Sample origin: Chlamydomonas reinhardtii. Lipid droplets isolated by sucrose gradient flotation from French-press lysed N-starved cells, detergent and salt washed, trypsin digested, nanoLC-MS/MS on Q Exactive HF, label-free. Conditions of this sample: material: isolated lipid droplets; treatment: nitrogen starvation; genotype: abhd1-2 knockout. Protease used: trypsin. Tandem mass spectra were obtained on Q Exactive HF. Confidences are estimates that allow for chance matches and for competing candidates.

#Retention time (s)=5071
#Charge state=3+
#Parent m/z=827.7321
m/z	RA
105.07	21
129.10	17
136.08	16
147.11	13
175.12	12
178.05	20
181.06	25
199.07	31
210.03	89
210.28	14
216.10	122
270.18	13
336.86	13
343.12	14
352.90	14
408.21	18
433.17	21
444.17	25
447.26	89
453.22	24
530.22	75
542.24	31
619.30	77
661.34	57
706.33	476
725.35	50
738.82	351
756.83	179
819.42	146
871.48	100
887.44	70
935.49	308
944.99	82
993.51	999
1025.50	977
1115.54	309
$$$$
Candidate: SQTDPPGYDASIAKDPIGM[Oxidation]LSSSK
Probability: 90%
PTMs: oxidation on M19; Molecular formula: C105H169N27O40S; Calculated monoisotopic mass: 2480.1741 Da; Precursor error: +0.2 ppm; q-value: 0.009; From protein: ER membrane protein complex subunit 4 (CHLRE_07g351700v5, A0A2K3DLB9); Location: 20-43; Species: Chlamydomonas reinhardtii; Precursor neutral mass: 2480.174 Da; Order not shown by the fragments: S1-Q2, T3-D4, P5-D15, P16-I17, G18-L20
Explained peaks: y20-CH4SO++ 993.51 | y20++ 1025.50 | b22-H2O++ 1115.54 | y9 935.49 | b2 216.10 | y9-CH4SO 871.48 | int. PPGYD 530.22 | y7 725.35 | b2-NH3 199.07 | int. PGYD 433.17 | y4 408.21 | y1-H2O 129.10 | Imm-Y 136.08 | y1 147.11